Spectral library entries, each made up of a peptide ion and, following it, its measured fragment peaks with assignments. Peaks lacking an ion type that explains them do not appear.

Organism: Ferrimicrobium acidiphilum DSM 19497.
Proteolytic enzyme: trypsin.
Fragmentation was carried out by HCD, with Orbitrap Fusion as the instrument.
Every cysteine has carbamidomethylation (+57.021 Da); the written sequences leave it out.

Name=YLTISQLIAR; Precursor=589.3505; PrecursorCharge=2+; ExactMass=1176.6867
|mass/charge|Relative|assignment|
|---|---|---|
|901.546|999|y8|
|687.415|633|y6|
|249.159|405|a2|
|800.498|328|y7|
|136.075|280|imm. Y|
|277.154|172|b2|
|360.191|117|b3-H2O|
|600.384|96|y5|
|378.202|94|b3|
|187.143|81|internal LT-CO|
|1014.632|79|y9|
|442.269|70|y8-H2O++|
|472.324|63|y4|
|498.812|48|y9-H2O++|
|359.238|43|y3|
|175.119|40|y1|
|215.139|36|internal LT|
|580.342|33|precursor-H2O++|
|670.390|26|y6-NH3|
|197.128|26|internal LT-H2O|
|246.156|24|y2|
|884.538|23|y8-H2O 13C|
|883.540|23|y8-H2O|
|329.182|22|internal ISQ|
Match confidence: confident

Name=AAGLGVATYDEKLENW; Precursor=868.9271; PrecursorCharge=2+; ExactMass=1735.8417
|mass/charge|Relative|assignment|
|---|---|---|
|1268.585|999|y10|
|1197.545|652|y9|
|1424.682|608|y12|
|441.283|581|a6|
|1096.488|479|y8|
|200.105|460|b3|
|1251.571|435|y10-NH3|
|285.193|347|a4|
|313.187|317|b4|
|469.281|309|b6|
|933.432|304|y7|
|319.141|259|y2|
|689.364|259|y5|
|818.402|255|y6|
Match confidence: confident

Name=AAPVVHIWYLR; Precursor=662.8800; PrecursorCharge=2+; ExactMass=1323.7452
|mass/charge|Relative|assignment|
|---|---|---|
|591.846|999|y9++|
|887.491|552|y6|
|986.557|436|y7|
|637.349|334|y4|
|1182.683|246|y9|
|750.432|223|y5|
|493.785|201|y7++|
|444.248|133|y6++|
|197.129|129|internal PV|
|627.361|116|y10++|
|1085.621|99|y8|
Match confidence: confident

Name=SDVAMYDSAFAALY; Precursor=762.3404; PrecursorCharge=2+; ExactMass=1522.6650
|mass/charge|Relative|assignment|
|---|---|---|
|302.137|999|b3|
|295.166|797|y2|
|373.173|767|b4|
|182.082|640|y1|
|940.376|576|b9|
|136.075|457|imm. Y|
|1087.451|421|b10|
|504.211|411|b5|
|203.065|281|b2|
|290.152|263|internal AFA|
Match confidence: confident

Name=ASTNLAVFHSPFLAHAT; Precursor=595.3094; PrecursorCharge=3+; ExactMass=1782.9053
|mass/charge|Relative|assignment|
|---|---|---|
|649.336|999|y12++|
|763.404|727|y14++ 13C|
|756.409|611|y7|
|640.334|553|b7-NH3|
|762.907|479|y14++|
|705.878|478|y13++|
|848.426|469|y16-NH3++|
|753.892|463|y14-H2O++|
|613.817|405|y11++|
|813.429|400|y15++|
|490.745|336|y9++|
|328.162|289|y3|
Match confidence: confident